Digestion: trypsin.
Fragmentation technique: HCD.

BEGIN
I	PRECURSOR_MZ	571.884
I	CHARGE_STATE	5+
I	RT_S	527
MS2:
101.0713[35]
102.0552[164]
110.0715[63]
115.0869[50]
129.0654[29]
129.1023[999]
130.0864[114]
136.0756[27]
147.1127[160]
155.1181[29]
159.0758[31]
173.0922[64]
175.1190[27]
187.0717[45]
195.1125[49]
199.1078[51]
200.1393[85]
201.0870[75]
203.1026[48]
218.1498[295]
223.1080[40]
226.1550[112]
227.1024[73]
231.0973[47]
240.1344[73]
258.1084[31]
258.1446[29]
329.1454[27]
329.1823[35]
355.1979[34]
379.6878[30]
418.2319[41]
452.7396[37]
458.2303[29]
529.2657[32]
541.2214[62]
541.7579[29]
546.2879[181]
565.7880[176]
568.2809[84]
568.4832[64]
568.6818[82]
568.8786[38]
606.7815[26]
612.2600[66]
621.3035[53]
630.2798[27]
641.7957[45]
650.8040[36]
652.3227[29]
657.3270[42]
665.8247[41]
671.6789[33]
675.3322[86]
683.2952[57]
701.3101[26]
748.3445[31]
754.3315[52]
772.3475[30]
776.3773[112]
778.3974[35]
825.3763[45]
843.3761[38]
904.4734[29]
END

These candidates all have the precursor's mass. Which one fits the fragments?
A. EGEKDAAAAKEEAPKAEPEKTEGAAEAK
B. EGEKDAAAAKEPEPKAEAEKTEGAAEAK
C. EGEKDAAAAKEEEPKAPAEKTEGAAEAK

A, that is, EGEKDAAAAKEEAPKAEPEKTEGAAEAK. Matched b and y ions: 17 for A, 14 for B and 14 for C.

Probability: 99%
Identified fragments:
101.0713 internal GA-CO
102.0552 a(1)
129.0654 internal GA
129.1023 y(1)-H2O
130.0864 y(1)-NH3
147.1127 y(1)
159.0758 a(2)
173.0922 internal EA-CO
187.0717 b(2)
199.1078 internal EP-CO
200.1393 y(2)-H2O
201.0870 internal EA
203.1026 internal TE-CO
218.1498 y(2)
226.1550 internal PK
227.1024 internal EP
231.0973 internal TE
240.1344 internal EK-H2O
258.1084 internal DAA
258.1446 internal EK
329.1454 internal DAAA
329.1823 y(3)-H2O
355.1979 internal PEK
379.6878 y(8)-H2O²⁺
418.2319 y(4)
452.7396 y(9)²⁺
529.2657 y(6)-NH3
541.2214 b(5)-H2O
541.7579 b(11)-H2O²⁺
546.2879 y(6)
565.7880 y(11)²⁺
568.2809 parent-H2O⁵⁺
568.4832 parent-NH3⁵⁺
568.6818 parent-NH3⁵⁺ iso1
568.8786 parent-NH3⁵⁺ iso2
612.2600 b(6)-H2O
621.3035 y(12)-H2O²⁺
641.7957 b(13)-H2O²⁺
650.8040 b(13)²⁺
665.8247 y(13)²⁺
671.6789 y(19)³⁺
675.3322 y(7)
683.2952 b(7)-H2O
701.3101 b(7)
754.3315 b(8)-H2O
772.3475 b(8)
776.3773 y(8)
778.3974 y(15)²⁺
825.3763 b(9)-H2O
843.3761 b(9)
904.4734 y(9)